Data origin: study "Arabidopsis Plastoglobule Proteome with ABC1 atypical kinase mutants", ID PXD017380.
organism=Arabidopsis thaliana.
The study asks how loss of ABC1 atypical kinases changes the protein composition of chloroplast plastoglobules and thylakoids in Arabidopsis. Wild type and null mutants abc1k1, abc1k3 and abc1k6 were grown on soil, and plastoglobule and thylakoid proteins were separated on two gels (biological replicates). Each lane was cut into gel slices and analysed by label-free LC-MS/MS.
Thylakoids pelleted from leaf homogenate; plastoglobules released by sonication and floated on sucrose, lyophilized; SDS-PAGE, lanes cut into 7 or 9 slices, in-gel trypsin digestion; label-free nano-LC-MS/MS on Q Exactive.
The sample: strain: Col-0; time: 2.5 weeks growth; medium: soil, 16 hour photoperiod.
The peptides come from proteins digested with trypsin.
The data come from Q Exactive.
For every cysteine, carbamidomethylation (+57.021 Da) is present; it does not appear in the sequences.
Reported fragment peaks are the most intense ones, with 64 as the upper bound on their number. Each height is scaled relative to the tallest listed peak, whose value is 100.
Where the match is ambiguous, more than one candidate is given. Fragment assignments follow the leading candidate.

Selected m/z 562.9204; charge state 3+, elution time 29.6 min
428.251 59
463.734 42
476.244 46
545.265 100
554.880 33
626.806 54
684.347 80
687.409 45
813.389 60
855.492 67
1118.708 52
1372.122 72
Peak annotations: y4 476.244, y6 684.347, y7 813.389, y8^2+ 463.734, y9^2+ 545.265, y10^2+ 626.806
Sequence: EMSSYYLEHASVDR
Est. probability: 90%
Modifications: none; Calculated monoisotopic mass: 1685.7355 Da; Intensity explained: 54%; Cleavages seen: 6 of 13; Neutral mass: 1685.739 Da; Residues whose order the peaks leave open: E1-S4, H9-A10, S11-R14